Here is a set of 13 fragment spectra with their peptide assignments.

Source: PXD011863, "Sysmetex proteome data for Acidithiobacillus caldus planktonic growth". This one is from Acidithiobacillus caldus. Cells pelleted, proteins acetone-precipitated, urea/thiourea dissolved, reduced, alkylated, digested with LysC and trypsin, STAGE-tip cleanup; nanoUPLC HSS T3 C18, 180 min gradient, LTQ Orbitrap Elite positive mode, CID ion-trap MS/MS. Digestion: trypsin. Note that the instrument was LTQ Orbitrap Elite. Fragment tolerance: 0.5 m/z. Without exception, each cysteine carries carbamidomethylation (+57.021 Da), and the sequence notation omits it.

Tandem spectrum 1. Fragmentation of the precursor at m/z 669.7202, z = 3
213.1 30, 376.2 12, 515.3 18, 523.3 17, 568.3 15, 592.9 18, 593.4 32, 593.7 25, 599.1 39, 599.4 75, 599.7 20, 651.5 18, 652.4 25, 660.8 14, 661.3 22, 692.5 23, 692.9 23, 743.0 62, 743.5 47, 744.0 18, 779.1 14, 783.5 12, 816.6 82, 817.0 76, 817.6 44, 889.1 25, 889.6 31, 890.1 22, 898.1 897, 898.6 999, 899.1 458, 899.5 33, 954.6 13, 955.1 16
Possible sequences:
  VIYFTQLLGLAMGLSPRK [probable]
Chemical formula: C94H155N23O23S
Monoisotopic mass: 2006.1387 Da
Order not fixed by the main ion series: V1-I2, Q6-K18
Matched peaks: 213.1 -> b2, 692.5 -> y13²⁺, 743.0 -> y14²⁺, 816.6 -> y15²⁺, 889.1 -> y16-H2O²⁺, 898.1 -> y16²⁺

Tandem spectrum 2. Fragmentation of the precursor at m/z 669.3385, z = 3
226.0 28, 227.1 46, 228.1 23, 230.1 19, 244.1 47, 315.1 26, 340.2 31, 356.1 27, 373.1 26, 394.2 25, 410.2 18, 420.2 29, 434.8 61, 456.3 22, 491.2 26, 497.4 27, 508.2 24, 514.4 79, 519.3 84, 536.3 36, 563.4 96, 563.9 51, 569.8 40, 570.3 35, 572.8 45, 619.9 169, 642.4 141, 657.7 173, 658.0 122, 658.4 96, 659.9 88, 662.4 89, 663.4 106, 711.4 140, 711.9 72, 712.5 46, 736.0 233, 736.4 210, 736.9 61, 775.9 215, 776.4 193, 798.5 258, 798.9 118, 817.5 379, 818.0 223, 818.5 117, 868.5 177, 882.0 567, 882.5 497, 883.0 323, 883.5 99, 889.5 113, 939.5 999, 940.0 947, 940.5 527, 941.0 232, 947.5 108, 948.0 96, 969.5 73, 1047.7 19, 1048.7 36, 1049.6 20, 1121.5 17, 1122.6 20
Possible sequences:
  KDEYMTLRTPEGAPLER [secure]
Chemical formula: C86H140N24O29S
Monoisotopic mass: 2004.9939 Da
Order not fixed by the main ion series: M5-T6, P10-E11, P14-R17
Matched peaks: 226.0 -> b2-H2O, 227.1 -> b2-NH3, 244.1 -> b2, 356.1 -> b3-NH3, 373.1 -> b3, 434.8 -> y8²⁺, 497.4 -> y4-NH3, 508.2 -> a4, 514.4 -> y4, 519.3 -> b8²⁺ or b4-NH3, 536.3 -> b4, 563.4 -> y10²⁺, 569.8 -> b9²⁺, 619.9 -> y11²⁺, 642.4 -> y6, 663.4 -> parent-H2O³⁺, 711.4 -> b12²⁺, 736.0 -> y13²⁺, 817.5 -> y14²⁺, 868.5 -> y8, 882.0 -> y15²⁺, 939.5 -> y16²⁺, 969.5 -> y9

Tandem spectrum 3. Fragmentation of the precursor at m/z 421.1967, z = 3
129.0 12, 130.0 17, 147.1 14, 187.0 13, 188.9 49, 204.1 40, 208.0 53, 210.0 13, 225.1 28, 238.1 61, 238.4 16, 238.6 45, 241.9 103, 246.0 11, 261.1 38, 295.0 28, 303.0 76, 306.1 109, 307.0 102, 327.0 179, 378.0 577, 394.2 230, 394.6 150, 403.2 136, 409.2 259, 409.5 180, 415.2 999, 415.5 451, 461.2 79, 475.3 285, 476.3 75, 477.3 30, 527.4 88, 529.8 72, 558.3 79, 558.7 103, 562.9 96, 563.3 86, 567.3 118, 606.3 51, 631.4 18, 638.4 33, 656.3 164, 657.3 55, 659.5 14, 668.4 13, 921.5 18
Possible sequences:
  HSLHMEGEHGK [secure]
Chemical formula: C52H80N18O17S
Monoisotopic mass: 1260.5670 Da
Order not fixed by the main ion series: L3-H4, G7-E8
Matched peaks: 204.1 -> y2, 225.1 -> b2, 238.1 -> b4²⁺, 394.2 -> y7²⁺, 415.2 -> parent-H2O³⁺, 461.2 -> b8²⁺, 475.3 -> b4, 476.3 -> b4 13C, 527.4 -> y5, 529.8 -> b9²⁺, 558.7 -> b10²⁺, 562.9 -> y10²⁺, 606.3 -> b5, 638.4 -> y6-H2O, 656.3 -> y6, 657.3 -> y6 13C

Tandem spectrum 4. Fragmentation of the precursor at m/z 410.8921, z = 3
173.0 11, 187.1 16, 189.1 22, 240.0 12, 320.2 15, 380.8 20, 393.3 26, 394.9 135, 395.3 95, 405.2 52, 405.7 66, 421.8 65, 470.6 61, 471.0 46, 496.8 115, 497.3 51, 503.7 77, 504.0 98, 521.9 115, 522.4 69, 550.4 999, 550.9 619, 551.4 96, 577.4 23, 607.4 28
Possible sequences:
  MGAEGIRDLLR [probable]
Chemical formula: C51H91N17O16S
Monoisotopic mass: 1229.6550 Da
Order not fixed by the main ion series: A3-E4, I6-R11
Matched peaks: 189.1 -> b2, 393.3 -> y6²⁺, 421.8 -> y7²⁺, 521.9 -> y9²⁺, 550.4 -> y10²⁺

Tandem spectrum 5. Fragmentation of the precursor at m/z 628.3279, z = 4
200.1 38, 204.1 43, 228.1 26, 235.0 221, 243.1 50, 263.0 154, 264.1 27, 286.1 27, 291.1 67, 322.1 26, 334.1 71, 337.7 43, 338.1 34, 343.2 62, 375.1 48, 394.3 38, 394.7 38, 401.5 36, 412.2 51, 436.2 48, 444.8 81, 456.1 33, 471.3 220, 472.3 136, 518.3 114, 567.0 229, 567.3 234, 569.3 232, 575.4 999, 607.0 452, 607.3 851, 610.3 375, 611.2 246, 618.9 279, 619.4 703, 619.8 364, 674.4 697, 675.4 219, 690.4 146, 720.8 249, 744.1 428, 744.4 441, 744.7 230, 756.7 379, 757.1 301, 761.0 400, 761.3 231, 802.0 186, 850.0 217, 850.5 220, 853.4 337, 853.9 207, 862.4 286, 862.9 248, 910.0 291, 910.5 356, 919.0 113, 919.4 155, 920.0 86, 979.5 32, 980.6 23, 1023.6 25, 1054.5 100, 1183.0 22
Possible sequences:
  DFATDLLDRAGVQGYTIVGNLSGK [secure]
Chemical formula: C110H176N30O37
Monoisotopic mass: 2509.2813 Da
Order not fixed by the main ion series: D1-F2, T4-V12, Q13-Y15, G23-K24
Matched peaks: 204.1 -> y2, 235.0 -> a2, 263.0 -> b2, 291.1 -> y3, 334.1 -> b3, 337.7 -> y7²⁺, 394.3 -> y8²⁺, 444.8 -> y9²⁺, 518.3 -> y5, 575.4 -> y6, 618.9 -> y12²⁺, 674.4 -> y7, 675.4 -> y7 13C, 853.4 -> b16-H2O²⁺, 862.4 -> b16²⁺, 910.0 -> b17-H2O²⁺, 919.4 -> b17²⁺, 1054.5 -> b20²⁺

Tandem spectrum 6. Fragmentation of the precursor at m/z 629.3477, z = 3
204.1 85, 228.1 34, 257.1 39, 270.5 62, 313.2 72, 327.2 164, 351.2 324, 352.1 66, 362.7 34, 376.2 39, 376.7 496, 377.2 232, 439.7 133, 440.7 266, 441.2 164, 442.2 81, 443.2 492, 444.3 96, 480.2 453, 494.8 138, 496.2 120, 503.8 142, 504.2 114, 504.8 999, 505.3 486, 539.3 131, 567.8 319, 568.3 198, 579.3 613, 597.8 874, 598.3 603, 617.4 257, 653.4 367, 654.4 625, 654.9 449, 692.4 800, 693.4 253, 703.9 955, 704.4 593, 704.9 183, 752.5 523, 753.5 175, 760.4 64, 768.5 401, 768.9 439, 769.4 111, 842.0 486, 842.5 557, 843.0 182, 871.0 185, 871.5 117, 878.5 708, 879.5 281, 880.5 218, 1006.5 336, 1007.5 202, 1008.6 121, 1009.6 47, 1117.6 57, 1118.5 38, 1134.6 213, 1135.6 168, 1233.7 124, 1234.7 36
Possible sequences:
  RTGQPLVQQWIVEFGK [secure]
Chemical formula: C87H136N24O23
Monoisotopic mass: 1885.0210 Da
Order not fixed by the main ion series: R1-Q4, G15-K16
Matched peaks: 204.1 -> y2, 270.5 -> b5²⁺, 327.2 -> b6²⁺, 351.2 -> y3, 352.1 -> y3 13C, 376.7 -> b7²⁺, 439.7 -> y7²⁺, 440.7 -> b8²⁺, 443.2 -> b4, 444.3 -> b4 13C, 480.2 -> y4, 494.8 -> y8-H2O²⁺, 503.8 -> y8²⁺, 504.8 -> b9²⁺, 567.8 -> y9²⁺, 579.3 -> y5, 597.8 -> b10²⁺, 617.4 -> y10²⁺, 653.4 -> b6, 654.4 -> b11²⁺, 692.4 -> y6, 693.4 -> y6 13C, 703.9 -> b12²⁺, 752.5 -> b7, 753.5 -> b7 13C, 768.5 -> b13²⁺, 842.0 -> b14²⁺, 878.5 -> y7, 879.5 -> y7 13C, 1006.5 -> y8, 1007.5 -> y8 13C, 1117.6 -> y9-NH3, 1118.5 -> y9-NH3 13C, 1134.6 -> y9, 1135.6 -> y9 13C, 1233.7 -> y10, 1234.7 -> y10 13C

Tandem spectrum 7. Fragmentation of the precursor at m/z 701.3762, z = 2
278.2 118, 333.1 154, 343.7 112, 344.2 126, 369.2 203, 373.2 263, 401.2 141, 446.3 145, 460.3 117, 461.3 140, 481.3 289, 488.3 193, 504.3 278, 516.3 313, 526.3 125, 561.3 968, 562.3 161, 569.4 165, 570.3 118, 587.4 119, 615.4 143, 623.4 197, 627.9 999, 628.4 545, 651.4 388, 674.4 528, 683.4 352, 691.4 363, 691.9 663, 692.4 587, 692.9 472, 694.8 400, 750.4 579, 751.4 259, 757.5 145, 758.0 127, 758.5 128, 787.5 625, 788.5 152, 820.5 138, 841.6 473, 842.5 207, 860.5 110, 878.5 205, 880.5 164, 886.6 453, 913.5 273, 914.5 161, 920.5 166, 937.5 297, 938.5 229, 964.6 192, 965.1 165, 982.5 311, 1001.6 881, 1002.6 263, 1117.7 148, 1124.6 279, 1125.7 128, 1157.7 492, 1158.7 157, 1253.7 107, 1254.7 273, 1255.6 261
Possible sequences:
  FPGVDVLLGPEMK [secure]
Chemical formula: C65H104N14O18S
Monoisotopic mass: 1400.7374 Da
Order not fixed by the main ion series: G3-V4, P10-E11, M12-K13
Matched peaks: 278.2 -> y2, 373.2 -> a4, 401.2 -> b4, 488.3 -> a5, 504.3 -> y4, 516.3 -> b5, 561.3 -> y5, 562.3 -> y5 13C, 587.4 -> a6, 615.4 -> b6, 627.9 -> y12²⁺, 674.4 -> y6, 691.9 -> parent-H2O²⁺, 787.5 -> y7, 788.5 -> y7 13C, 841.6 -> b8, 842.5 -> b8 13C, 880.5 -> b9-H2O, 886.6 -> y8, 1001.6 -> y9, 1002.6 -> y9 13C, 1124.6 -> b11, 1125.7 -> b11 13C, 1157.7 -> y11, 1158.7 -> y11 13C, 1254.7 -> y12

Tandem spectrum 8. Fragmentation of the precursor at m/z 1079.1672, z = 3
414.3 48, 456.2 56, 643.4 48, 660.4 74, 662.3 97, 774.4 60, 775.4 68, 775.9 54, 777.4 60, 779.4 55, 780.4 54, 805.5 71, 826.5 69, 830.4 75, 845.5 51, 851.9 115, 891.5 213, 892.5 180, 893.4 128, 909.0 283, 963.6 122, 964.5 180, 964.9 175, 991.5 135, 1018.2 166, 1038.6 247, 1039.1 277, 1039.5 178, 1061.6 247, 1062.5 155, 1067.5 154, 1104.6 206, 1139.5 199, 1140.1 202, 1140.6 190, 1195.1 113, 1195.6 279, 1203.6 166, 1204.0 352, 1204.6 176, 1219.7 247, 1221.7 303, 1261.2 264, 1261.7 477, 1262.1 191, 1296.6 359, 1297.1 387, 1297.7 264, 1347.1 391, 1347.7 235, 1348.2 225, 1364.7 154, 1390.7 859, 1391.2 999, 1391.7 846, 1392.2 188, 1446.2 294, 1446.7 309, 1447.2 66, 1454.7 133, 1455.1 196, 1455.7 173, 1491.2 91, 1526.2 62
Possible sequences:
  ANAAQSTADQAMSTANSANQKAEEANEKVER [secure]
Chemical formula: C127H211N43O54S
Monoisotopic mass: 3234.4807 Da
Order not fixed by the main ion series: A1-A4, A11-M12, S13-A15, S17-A22, E27-R31
Matched peaks: 456.2 -> b5, 643.4 -> y5-NH3, 660.4 -> y5, 774.4 -> y6, 830.4 -> b9, 845.5 -> y7, 851.9 -> y15²⁺, 909.0 -> y16²⁺, 1038.6 -> y19²⁺, 1067.5 -> b22²⁺, 1139.5 -> y21²⁺, 1204.0 -> y22²⁺, 1261.2 -> y23²⁺, 1296.6 -> y24²⁺, 1347.1 -> y25²⁺, 1390.7 -> y26²⁺, 1455.1 -> y27²⁺

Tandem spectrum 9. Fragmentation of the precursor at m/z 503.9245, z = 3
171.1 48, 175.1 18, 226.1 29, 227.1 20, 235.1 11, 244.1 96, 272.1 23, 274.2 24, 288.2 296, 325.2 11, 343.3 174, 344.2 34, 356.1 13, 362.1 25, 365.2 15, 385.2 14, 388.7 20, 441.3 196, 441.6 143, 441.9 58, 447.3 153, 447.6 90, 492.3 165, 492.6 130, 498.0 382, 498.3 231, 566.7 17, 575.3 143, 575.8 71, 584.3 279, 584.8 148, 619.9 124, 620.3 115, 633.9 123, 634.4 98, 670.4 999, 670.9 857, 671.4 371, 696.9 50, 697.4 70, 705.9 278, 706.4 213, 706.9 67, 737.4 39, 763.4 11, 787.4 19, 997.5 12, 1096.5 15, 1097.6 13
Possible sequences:
  VATGNRGMHQDVPK [probable]
Chemical formula: C62H104N22O20S
Monoisotopic mass: 1508.7518 Da
Order not fixed by the main ion series: G4-M8, H9-D11, P13-K14
Matched peaks: 171.1 -> b2, 226.1 -> y2-H2O, 244.1 -> y2, 272.1 -> b3, 343.3 -> y3, 362.1 -> y6²⁺, 441.3 -> y4-NH3, 447.3 -> y8-H2O²⁺ or y12³⁺, 498.0 -> parent-H2O³⁺, 575.3 -> b11-H2O²⁺, 584.3 -> b11²⁺, 619.9 -> y11²⁺, 633.9 -> b12²⁺, 670.4 -> y12²⁺, 696.9 -> y13-H2O²⁺, 705.9 -> y13²⁺, 787.4 -> b8

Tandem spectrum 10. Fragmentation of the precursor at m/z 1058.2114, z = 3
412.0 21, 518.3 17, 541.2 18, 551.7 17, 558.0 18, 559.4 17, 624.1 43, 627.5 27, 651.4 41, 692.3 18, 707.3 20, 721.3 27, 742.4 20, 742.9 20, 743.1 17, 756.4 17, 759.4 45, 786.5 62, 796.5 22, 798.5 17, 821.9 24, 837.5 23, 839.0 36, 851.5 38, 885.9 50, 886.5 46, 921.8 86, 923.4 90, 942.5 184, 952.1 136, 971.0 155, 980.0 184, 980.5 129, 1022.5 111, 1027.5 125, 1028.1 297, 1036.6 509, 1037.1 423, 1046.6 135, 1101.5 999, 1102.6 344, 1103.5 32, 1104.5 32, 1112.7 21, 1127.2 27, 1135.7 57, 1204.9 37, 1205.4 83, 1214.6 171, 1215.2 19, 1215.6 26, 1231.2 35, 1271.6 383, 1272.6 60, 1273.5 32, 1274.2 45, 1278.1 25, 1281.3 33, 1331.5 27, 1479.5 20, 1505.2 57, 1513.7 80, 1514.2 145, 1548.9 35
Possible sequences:
  SLQHYDFLLLATDLASLGLPEGADWEAVK [probable]
Chemical formula: C146H222N34O45
Monoisotopic mass: 3171.6128 Da
Order not fixed by the main ion series: S1-A11, T12-D13, L14-A15, S16-L17, P20-V28
Matched peaks: 651.4 -> b11²⁺, 759.4 -> b13²⁺, 851.5 -> b15²⁺, 942.5 -> b17-H2O²⁺, 971.0 -> b18-H2O²⁺, 980.0 -> b18²⁺, 1027.5 -> b19-H2O²⁺, 1036.6 -> b19²⁺, 1101.5 -> y10, 1102.6 -> y10 13C, 1214.6 -> y11, 1271.6 -> y12, 1514.2 -> b28²⁺

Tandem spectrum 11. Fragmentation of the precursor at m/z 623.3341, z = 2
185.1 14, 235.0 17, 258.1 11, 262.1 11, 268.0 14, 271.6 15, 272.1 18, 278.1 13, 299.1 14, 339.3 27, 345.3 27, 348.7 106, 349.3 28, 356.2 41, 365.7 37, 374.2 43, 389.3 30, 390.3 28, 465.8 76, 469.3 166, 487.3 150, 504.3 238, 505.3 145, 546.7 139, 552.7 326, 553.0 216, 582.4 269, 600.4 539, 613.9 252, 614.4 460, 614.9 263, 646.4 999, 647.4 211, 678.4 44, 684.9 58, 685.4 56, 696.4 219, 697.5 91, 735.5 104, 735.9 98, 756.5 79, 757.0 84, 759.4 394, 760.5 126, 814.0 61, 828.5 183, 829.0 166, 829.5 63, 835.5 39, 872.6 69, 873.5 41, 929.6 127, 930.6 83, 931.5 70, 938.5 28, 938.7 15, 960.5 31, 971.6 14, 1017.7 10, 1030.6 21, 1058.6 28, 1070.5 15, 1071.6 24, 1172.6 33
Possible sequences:
  SGATGLLPGMVSR [secure]
Chemical formula: C52H92N16O17S
Monoisotopic mass: 1244.6547 Da
Order not fixed by the main ion series: S1-A3, G9-S12
Matched peaks: 356.2 -> b5-H2O, 374.2 -> b5, 469.3 -> b6-H2O, 487.3 -> b6, 582.4 -> b7-H2O, 600.4 -> b7, 614.4 -> parent-H2O²⁺, 646.4 -> y6, 647.4 -> y6 13C, 697.5 -> b8, 759.4 -> y7, 760.5 -> y7 13C, 872.6 -> y8, 873.5 -> y8 13C, 929.6 -> y9, 930.6 -> y9 13C, 1030.6 -> y10, 1071.6 -> b12

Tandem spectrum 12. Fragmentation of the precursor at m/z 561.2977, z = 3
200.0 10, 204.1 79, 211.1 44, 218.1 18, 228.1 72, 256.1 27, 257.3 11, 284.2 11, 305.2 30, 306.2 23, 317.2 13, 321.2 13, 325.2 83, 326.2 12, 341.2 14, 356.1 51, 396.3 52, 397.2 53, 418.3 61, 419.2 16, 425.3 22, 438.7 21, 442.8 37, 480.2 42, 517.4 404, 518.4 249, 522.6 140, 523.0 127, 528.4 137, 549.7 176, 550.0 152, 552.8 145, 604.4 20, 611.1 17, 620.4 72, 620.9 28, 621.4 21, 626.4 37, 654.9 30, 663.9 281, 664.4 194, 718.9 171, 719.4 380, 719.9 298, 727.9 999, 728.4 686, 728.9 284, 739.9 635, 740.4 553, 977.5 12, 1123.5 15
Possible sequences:
  VQQSFAHGARPALDGK [probable]
Chemical formula: C73H116N24O22
Monoisotopic mass: 1680.8696 Da
Order not fixed by the main ion series: F5-H7, G8-D14, G15-K16
Matched peaks: 204.1 -> y2, 211.1 -> b2-NH3, 228.1 -> b2, 356.1 -> b3, 425.3 -> b4-H2O, 442.8 -> y9²⁺, 522.6 -> y15-H2O³⁺ or y15-NH3³⁺, 528.4 -> y15³⁺, 620.4 -> y12²⁺, 654.9 -> y13-H2O²⁺, 663.9 -> y13²⁺, 718.9 -> y14-H2O²⁺, 727.9 -> y14²⁺, 739.9 -> b14²⁺

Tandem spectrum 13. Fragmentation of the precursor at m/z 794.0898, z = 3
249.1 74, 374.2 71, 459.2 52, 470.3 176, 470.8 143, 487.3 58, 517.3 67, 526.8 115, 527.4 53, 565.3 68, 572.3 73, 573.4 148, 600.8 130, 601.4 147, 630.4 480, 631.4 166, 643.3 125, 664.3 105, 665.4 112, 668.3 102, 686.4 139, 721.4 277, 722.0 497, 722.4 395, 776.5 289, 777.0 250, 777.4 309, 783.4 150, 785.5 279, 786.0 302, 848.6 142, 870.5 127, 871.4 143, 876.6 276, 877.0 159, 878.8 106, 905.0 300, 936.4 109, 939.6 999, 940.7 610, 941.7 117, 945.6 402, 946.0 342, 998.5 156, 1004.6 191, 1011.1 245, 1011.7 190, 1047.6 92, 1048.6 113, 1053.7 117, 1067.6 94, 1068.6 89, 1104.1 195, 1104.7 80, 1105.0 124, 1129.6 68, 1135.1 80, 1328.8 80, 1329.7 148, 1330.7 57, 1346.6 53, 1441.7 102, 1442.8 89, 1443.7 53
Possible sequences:
  EADLDAALAQMAQLPVIGGEVLR [probable]
Chemical formula: C103H174N28O34S
Monoisotopic mass: 2379.2468 Da
Order not fixed by the main ion series: E1-A7, L8-A9, P15-I17, G19-R23
Matched peaks: 470.3 -> y9²⁺, 526.8 -> y10²⁺, 565.3 -> b11²⁺, 573.4 -> y5, 600.8 -> b12²⁺, 630.4 -> y6, 631.4 -> y6 13C, 668.3 -> b7-H2O, 686.4 -> b7, 721.4 -> b14²⁺, 870.5 -> b9, 939.6 -> y9, 940.7 -> y9 13C, 998.5 -> b10, 1129.6 -> b11, 1328.8 -> b13, 1441.7 -> b14, 1442.8 -> b14 13C